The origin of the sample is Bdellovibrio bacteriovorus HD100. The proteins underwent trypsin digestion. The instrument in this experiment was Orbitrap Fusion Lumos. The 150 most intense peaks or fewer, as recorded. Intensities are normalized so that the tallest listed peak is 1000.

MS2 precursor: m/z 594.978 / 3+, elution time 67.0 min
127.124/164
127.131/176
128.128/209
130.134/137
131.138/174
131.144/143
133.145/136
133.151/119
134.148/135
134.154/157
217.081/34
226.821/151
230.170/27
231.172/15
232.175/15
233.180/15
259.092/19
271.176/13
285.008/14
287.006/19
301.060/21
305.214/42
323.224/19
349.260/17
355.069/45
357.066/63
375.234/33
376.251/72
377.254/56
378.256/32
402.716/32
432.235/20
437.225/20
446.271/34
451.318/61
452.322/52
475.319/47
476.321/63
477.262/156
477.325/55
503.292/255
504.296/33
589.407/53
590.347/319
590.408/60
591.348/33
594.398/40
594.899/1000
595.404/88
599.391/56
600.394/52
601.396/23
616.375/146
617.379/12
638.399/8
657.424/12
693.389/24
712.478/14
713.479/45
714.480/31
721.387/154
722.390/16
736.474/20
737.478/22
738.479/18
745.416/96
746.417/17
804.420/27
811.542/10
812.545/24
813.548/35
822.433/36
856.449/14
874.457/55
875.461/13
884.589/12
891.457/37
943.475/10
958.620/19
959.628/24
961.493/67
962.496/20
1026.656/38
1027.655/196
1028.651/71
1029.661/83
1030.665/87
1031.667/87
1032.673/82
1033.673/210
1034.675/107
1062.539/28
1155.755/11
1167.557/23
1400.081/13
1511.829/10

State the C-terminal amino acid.
R (arginine).

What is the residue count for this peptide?
14 residues long.

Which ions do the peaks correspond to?
tag reporter 127.124
tag reporter 127.131
tag reporter 128.128
tag reporter 130.134
tag reporter 131.138
tag reporter 131.144
tag reporter 133.145
tag reporter 133.151
tag reporter 134.148
tag reporter 134.154
internal SE 217.081
internal EE 259.092
y2-17 271.176
cleaved tag 305.214
y3 375.234
y4 446.271
b2 477.262
y5 503.292
y5+i 504.296
b3 590.347
b3+i 591.348
y6 616.375
y6+i 617.379
a4 693.389
b4 721.387
b4+i 722.390
y7 745.416
y7+i 746.417
b5-18 804.420
b5 822.433
y8-18 856.449
y8 874.457
y8+i 875.461
b6-18 891.457
y9-18 943.475
y9 961.493
y9+i 962.496
y10 1062.539
b8 1167.557

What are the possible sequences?
(tmtpro)-GDLMTSEELGASIR
Conf.: 99%

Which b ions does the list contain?
b2, b3, b4, b5 and b8.

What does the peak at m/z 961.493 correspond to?
mz=961.493; ion=y9; description=the last 9 residues (SEELGASIR), charge 1+